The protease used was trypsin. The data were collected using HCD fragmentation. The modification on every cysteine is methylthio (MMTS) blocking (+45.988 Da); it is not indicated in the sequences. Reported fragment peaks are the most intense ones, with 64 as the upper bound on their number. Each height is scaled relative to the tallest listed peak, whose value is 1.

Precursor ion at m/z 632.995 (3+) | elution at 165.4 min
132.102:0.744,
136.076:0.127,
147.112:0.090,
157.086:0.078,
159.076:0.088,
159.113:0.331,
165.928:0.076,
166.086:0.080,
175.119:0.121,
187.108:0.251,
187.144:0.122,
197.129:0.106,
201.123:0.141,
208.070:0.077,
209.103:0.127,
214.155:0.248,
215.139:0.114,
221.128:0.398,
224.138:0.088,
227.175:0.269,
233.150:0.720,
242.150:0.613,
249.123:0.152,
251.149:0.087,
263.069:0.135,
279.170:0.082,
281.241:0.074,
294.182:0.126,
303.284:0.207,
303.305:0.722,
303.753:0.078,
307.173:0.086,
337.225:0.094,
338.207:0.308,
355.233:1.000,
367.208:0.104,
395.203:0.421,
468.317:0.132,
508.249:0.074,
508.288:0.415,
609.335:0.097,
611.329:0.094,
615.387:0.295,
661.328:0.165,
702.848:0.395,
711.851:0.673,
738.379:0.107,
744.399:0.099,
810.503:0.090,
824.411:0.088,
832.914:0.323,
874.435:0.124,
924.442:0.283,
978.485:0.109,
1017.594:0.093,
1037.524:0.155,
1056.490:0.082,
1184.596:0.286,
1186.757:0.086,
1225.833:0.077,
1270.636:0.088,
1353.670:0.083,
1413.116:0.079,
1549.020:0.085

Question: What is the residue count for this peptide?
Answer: 17 residues long.

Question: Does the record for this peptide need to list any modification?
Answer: No modification to report.

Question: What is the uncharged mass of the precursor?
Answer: In daltons, 1895.963, from (m/z − 1.00728) × 3.

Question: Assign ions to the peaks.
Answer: 132.102 y1 +L, 233.150 y2 +T, 187.108 b2 +SV, 395.203 b4 +AH, 508.288 b5 +I, 609.335 b6 +T, 738.379 b7 +E, 924.442 b9 +AD, 1037.524 b10 +L, 1184.596 b11 +F, 661.328 b12^2+ +H, 711.851 b13^2+ +T, 832.914 b15^2+ +IE, 215.139 y2-H2O, 1270.636 y11-H2O, 702.848 b13-H2O^2+, 874.435 b16-H2O^2+, 159.113 a2, 367.208 a4, 209.103 internal AH, 251.149 internal HI

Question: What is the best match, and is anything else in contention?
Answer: SVAHITEADLFHTIETL
ID confidence: very strong, 99%

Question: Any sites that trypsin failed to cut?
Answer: No site was missed.